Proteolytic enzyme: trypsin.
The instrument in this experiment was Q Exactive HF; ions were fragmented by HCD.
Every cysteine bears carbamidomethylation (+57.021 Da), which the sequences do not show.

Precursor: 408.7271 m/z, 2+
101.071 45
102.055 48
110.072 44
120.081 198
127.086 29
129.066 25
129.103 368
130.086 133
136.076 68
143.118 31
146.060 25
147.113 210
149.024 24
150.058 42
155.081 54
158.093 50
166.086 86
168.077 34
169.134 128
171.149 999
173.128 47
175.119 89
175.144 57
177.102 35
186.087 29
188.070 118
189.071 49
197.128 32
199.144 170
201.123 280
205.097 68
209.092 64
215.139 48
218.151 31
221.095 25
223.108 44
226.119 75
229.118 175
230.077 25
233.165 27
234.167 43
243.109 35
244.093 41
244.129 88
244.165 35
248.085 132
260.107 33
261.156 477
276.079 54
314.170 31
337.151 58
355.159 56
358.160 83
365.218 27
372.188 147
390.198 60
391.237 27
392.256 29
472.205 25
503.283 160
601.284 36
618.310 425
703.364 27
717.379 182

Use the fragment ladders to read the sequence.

Precursor m/z 408.7271, charge 2+, neutral mass 815.440 Da.

Take water plus a proton (19.018) as the start and read the y series from the C-terminus:
y1 147.113: +128.095 = K
y2 261.156: +114.043 = N
y3 390.198: +129.042 = E
y4 503.283: +113.085 = L/I
y5 618.310: +115.027 = D
y6 717.379: +99.069 = V
From the final y ion to the whole peptide (MH+): 99.07 = V

b ladder (N-terminus first), start = proton (1.007):
b2 199.144: +198.137 = possibly V + V
b3 314.170: +115.026 = D

Sequence matched: VVDLENK (theoretical mass 815.439 Da). These steps cannot tell L from I.

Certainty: very high, 99%
Assignments: Imm-E 102.06 | y1-H2O 129.10 | y1-NH3 130.09 | y1 147.11 | a2 171.15 | b2 199.14 | int. DL-CO 201.12 | int. DL 229.12 | int. EN 244.09 | y2-NH3 244.13 | y2 261.16 | b3 314.17 | int. DLE 358.16 | y3-H2O 372.19 | y3 390.20 | int. DLEN 472.21 | y4 503.28 | y5-NH3 601.28 | y5 618.31 | y6 717.38